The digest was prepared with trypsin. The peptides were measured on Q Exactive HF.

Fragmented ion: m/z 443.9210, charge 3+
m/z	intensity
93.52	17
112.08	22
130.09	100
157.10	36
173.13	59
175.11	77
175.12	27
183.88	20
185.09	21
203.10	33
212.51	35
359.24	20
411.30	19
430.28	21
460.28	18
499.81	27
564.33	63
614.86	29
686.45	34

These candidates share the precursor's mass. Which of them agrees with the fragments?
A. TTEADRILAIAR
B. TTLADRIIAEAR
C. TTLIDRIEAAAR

Best fit: A

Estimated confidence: 99%
Explained peaks:
a2+ 175.11
y1+ 175.12
b2-H2O+ 185.09
b2+ 203.10
y3+ 359.24
y4+ 430.28
y9++ 499.81
y10++ 564.33
y11++ 614.86